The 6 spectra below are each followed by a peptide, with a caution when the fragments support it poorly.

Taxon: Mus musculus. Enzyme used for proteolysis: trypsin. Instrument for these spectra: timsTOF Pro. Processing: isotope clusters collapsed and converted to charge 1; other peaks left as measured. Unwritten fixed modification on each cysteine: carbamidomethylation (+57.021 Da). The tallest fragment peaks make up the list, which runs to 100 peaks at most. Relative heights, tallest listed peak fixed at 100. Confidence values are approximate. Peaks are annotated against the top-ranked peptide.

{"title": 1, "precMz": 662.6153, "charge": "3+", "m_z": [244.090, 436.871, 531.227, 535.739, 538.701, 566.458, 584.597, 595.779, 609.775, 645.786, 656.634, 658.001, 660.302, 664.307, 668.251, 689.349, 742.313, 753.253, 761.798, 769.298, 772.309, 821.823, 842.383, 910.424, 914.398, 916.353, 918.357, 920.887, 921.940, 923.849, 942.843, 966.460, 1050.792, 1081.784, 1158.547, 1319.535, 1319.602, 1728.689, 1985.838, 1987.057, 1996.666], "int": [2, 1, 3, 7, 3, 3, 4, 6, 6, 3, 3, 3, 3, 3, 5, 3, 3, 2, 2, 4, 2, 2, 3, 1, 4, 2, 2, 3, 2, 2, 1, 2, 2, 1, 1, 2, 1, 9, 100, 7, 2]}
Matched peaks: 668.251 (y5); 769.298 (y6 +T); 916.353 (y7 +F); 538.701 (y8++ +C); 1728.689 (y12); 914.398 (y13++ +V); 910.424 (b7); 535.739 (b8++ +C); 1985.838 (precursor)
First choice: GTVWHK[hydroxyisobutyryl]DCFTCSNCK, very low

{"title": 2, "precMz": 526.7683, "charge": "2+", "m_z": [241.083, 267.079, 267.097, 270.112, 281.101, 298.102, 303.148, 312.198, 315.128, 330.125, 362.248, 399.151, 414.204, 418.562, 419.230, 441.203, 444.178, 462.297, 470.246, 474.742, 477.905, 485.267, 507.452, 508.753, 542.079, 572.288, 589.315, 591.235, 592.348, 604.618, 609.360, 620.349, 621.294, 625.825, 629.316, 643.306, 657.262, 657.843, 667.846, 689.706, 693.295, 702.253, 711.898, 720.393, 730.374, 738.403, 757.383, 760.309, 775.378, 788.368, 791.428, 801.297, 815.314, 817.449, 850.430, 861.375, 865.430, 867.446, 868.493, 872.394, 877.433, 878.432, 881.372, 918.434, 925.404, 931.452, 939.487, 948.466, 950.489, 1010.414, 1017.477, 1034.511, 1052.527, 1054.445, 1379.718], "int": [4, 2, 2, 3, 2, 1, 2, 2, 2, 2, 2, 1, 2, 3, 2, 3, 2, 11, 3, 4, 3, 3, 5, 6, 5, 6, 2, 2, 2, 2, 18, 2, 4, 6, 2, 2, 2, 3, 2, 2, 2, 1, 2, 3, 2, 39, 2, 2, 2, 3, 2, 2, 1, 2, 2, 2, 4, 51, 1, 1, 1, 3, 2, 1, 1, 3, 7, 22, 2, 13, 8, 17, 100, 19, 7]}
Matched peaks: 462.297 (y3 +TK[hydroxyisobutyryl]K); 609.360 (y4 +F); 738.403 (y5 +E); 867.446 (y6 +E); 315.128 (b3 +NAE); 444.178 (b4 +E); 591.235 (b5 +F); 720.393 (y5-H2O); 850.430 (y6-NH3); 298.102 (b3-NH3); 1052.527 (precursor)
First choice: NAEEFTK[hydroxyisobutyryl]K, low / NAEEFTKK[hydroxyisobutyryl], very low
Positional isomers that this scan does not fully resolve.

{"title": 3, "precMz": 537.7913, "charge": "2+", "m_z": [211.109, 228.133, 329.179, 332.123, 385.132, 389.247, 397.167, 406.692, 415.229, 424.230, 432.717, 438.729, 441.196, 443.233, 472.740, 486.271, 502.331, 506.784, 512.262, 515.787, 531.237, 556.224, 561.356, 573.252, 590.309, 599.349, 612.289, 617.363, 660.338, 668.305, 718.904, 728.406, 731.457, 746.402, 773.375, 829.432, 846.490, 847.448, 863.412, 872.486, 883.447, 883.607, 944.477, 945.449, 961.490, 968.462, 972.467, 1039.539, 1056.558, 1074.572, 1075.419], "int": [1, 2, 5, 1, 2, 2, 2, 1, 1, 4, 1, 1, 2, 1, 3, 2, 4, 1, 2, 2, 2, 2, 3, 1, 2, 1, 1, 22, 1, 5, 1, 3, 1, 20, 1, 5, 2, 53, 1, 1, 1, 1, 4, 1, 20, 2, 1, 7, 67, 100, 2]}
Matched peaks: 389.247 (y2 +K[hydroxyisobutyryl]R); 502.331 (y3 +I); 617.363 (y4 +D); 746.402 (y5 +E); 847.448 (y6 +T); 424.230 (y6++); 961.490 (y7 +N); 228.133 (b2 +LN); 329.179 (b3 +T); 573.252 (b5 +ED); 599.349 (y4-H2O); 728.406 (y5-H2O); 829.432 (y6-H2O); 415.229 (y6-H2O++); 944.477 (y7-NH3); 472.740 (y7-NH3++); 211.109 (b2-NH3); 441.196 (b4-NH3); 556.224 (b5-NH3); 883.447 (b7-NH3); 1074.572 (precursor)
First choice: LNTEDIK[hydroxyisobutyryl]R, high

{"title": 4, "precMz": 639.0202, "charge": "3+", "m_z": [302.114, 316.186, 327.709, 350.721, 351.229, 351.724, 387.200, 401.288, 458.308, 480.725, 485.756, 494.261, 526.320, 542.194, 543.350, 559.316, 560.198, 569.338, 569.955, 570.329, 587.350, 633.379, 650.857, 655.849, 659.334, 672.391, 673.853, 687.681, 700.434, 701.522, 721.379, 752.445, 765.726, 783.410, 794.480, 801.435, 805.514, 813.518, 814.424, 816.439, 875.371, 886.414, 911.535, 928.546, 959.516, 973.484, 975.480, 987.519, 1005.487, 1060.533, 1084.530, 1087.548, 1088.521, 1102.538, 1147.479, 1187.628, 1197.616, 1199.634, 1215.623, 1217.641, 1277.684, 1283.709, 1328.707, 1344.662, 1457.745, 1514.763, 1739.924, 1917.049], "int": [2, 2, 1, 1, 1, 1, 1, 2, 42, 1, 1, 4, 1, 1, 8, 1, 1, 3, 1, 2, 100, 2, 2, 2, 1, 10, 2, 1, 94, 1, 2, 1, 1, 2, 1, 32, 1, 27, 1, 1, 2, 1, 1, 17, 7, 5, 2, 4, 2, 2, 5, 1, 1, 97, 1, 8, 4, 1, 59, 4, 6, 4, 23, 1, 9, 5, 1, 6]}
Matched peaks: 401.288 (y3 +LIR); 458.308 (y4 +G); 587.350 (y5 +E); 700.434 (y6 +I); 350.721 (y6++); 813.518 (y7 +I); 928.546 (y8 +D); 543.350 (b4); 672.391 (b5 +E); 801.435 (b6 +E); 987.519 (b7 +W); 494.261 (b7++); 1102.538 (b8 +D); 1215.623 (b9 +I); 1328.707 (b10 +I); 1457.745 (b11 +E); 1514.763 (b12 +G); 814.424 (b13++ +L); 569.338 (y5-H2O); 570.329 (y5-NH3); 526.320 (b4-NH3); 1084.530 (b8-H2O); 1197.616 (b9-H2O); 655.849 (b10-H2O++); 959.516 (a7); 1187.628 (a9); 302.114 (internal WD); 316.186 (internal TK[hydroxyisobutyryl]); 560.198 (internal EEWD)
First choice: KVTK[hydroxyisobutyryl]EEWDIIEGLIR, high

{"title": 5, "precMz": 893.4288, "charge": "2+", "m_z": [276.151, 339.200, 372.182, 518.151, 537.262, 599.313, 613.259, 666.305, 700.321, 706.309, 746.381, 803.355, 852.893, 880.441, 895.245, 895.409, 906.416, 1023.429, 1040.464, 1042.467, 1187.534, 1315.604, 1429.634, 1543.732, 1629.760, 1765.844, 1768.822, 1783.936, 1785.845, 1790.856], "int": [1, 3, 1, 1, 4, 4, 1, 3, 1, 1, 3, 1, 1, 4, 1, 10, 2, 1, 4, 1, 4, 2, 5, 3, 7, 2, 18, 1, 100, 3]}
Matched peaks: 276.151 (y2 +EK); 537.262 (y4 +FN); 666.305 (y5 +E); 880.441 (y6 +K[hydroxyisobutyryl]); 1040.464 (y7 +C); 1187.534 (y8 +F); 1315.604 (y9 +Q); 1429.634 (y10 +N); 1629.760 (y12 +SI); 599.313 (b6); 746.381 (b7 +F); 906.416 (b8 +C); 372.182 (y3-H2O); 1023.429 (y7-NH3); 706.309 (y10-H2O++); 339.200 (b4-H2O); 1785.845 (precursor)
First choice: GVSINQFCK[hydroxyisobutyryl]EFNEK, high

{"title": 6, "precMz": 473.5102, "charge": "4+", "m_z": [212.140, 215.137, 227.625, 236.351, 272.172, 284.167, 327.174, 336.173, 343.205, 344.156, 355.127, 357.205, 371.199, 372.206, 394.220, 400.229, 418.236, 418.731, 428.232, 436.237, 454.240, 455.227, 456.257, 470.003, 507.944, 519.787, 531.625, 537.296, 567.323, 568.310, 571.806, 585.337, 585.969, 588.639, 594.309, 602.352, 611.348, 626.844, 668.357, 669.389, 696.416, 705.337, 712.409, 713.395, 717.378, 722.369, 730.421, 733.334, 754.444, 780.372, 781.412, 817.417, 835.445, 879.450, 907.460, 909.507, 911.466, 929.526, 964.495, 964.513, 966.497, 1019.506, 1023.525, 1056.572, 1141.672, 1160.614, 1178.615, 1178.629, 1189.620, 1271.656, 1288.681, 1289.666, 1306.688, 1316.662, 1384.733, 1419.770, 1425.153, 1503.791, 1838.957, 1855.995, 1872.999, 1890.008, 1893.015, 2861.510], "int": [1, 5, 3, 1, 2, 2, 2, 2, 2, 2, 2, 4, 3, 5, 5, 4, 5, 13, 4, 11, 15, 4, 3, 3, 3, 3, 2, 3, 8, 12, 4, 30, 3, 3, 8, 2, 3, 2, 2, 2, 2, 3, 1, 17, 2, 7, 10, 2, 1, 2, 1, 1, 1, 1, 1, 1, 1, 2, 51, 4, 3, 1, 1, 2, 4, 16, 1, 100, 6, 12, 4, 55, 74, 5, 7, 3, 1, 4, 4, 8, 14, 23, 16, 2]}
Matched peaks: 272.172 (y2 +PR); 400.229 (y3 +Q); 537.296 (y4 +H); 594.309 (y5 +G); 722.369 (y6 +Q); 835.445 (y7 +I); 418.236 (y7++); 964.495 (y8 +E); 1178.629 (y9 +K[hydroxyisobutyryl]); 1306.688 (y10 +Q); 436.237 (y10+++); 1419.770 (y11 +L); 371.199 (b3 +KNQ); 585.337 (b5 +TL); 713.395 (b6 +Q); 357.205 (b6++); 1056.572 (b8 +K[hydroxyisobutyryl]E); 705.337 (y6-NH3); 1160.614 (y9-H2O); 1288.681 (y10-H2O); 1289.666 (y10-NH3); 1503.791 (y12-NH3); 454.240 (b4-H2O); 455.227 (b4-NH3); 227.625 (b4-H2O++); 567.323 (b5-H2O); 568.310 (b5-NH3); 284.167 (b5-H2O++); 909.507 (b7-H2O); 519.787 (b8-H2O++); 343.205 (a3); 344.156 (internal NQT)
First choice: KNQTLQK[hydroxyisobutyryl]EIQGHQPR, high